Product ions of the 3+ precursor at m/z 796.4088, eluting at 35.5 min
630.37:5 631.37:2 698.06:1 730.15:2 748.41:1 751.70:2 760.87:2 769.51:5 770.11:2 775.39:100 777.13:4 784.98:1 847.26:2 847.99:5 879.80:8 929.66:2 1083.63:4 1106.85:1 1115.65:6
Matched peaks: 1083.63 -> y(8) | 730.15 -> y(11)(2+) +NM(+15.99)N | 879.80 -> y(14)(2+) +GLE | 630.37 -> b(4) | 631.37 -> b(4)+i
Likeliest peptide: (+229.16)-ATIDGLENM(+15.99)NSPEMVAAK(+229.16), carrying a sodium ion in place of a proton (+21.982 Da) at an undetermined site
Probability correct: 0.35
Observed mass: 2386.205 Da

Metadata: organism=Escherichia coli. Experimental condition: strain: DH5-alpha; material: cell lysate digest; medium: LB broth. enzyme=trypsin. Fragmentation was carried out by CID, with Orbitrap Fusion as the instrument. Low-resolution MS/MS; allow 0.5 m/z on fragment masses.